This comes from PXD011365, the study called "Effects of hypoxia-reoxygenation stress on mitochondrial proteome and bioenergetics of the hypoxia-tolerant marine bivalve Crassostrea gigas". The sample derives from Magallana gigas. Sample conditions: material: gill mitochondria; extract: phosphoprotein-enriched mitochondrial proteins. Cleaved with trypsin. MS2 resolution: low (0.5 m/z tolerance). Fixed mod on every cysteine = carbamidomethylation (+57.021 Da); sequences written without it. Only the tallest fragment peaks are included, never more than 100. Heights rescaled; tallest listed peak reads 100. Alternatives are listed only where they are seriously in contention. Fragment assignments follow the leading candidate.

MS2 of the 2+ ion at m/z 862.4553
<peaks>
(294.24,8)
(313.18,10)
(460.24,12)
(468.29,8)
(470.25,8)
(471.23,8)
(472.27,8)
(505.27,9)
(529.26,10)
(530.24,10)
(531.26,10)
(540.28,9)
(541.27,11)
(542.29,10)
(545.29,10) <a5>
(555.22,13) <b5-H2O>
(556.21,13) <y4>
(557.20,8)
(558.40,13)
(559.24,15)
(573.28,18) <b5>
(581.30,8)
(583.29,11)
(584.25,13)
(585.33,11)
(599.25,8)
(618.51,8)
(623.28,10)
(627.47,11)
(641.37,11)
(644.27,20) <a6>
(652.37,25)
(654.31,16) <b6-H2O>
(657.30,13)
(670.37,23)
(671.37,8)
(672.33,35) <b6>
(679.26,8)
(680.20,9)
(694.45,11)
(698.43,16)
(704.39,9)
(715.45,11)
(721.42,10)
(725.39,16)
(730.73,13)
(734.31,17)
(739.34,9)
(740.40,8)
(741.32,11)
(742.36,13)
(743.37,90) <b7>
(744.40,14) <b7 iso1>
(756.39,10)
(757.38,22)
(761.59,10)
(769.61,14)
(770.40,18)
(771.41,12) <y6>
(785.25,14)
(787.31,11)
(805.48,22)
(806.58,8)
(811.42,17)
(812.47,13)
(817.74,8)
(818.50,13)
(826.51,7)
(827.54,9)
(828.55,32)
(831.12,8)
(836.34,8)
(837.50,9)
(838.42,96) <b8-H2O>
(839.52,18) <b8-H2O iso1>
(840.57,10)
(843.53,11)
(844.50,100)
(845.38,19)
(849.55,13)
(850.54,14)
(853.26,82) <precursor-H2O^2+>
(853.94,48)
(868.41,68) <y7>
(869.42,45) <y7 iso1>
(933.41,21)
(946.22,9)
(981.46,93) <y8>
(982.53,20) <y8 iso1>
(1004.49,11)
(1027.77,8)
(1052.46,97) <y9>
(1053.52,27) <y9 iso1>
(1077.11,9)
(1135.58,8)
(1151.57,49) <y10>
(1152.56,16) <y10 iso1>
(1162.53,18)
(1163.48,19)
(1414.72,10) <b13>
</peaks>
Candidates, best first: {"AWSEVVAIPSQFVYK": "near certain"}
PTMs: none | Monoisotopic mass: 1722.8981 Da | Share of listed intensity explained: 45% | Bonds covered: 7 of 14 | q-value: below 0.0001 | Neutral mass: 1722.896 Da